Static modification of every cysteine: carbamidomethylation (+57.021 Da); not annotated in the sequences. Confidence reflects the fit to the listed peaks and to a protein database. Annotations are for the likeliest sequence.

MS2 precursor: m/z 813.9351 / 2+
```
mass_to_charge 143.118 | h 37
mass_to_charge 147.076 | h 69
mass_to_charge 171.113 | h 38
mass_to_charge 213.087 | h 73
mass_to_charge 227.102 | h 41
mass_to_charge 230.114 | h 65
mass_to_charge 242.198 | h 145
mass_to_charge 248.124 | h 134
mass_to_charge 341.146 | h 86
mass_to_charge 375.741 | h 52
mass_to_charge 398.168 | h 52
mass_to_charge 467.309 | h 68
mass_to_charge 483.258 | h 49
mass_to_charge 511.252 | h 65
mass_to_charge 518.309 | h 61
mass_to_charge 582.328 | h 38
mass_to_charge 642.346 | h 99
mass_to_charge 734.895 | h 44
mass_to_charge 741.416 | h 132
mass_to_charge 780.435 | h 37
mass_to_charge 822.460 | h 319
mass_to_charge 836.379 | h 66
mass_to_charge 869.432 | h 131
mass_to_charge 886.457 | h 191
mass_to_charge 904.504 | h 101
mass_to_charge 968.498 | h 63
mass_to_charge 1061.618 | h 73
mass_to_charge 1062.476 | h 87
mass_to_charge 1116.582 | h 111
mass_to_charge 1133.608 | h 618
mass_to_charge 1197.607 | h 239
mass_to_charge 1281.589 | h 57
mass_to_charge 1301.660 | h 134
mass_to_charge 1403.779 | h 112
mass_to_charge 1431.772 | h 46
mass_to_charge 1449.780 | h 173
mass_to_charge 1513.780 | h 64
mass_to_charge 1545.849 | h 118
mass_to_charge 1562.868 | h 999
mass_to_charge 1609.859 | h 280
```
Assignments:
a2	242.198
y6	642.346
y7	741.416
b7-CH4SO	822.460
b7-NH3	869.432
b7	886.457
b8-NH3	968.498
b10-CH4SO	1133.608
b10	1197.607
b13-CH4SO	1431.772
Suggested sequence: RIM(ox)RPTDVPDQGLL
Certainty: 60%
Observed mass: 1625.856 Da

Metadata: The sample was prepared from Caenorhabditis elegans. Meiotic nuclei isolated from young adults; anti-HA immunoprecipitation of SYP-4::HA, SDS-PAGE, in-gel trypsin or chymotrypsin digestion; nanoLC C18 (HSS T3) coupled to Orbitrap Fusion Lumos, positive mode, data-dependent MS/MS; Mascot search with phospho (STY). Sample conditions: strain: syp-4::ha(ie29); gfp::cosa-1(meIs8); genotype: HA-tagged SYP-4, GFP-tagged COSA-1; material: meiotic nuclei from germline; time: young adult (48 hours after L1); medium: peptone-enriched nematode growth medium with E. coli OP50; treatment: bait: anti-HA antibody (SYP-4::HA); extract: anti-HA immunoprecipitation, in-gel digestion. The sample was digested using chymotrypsin.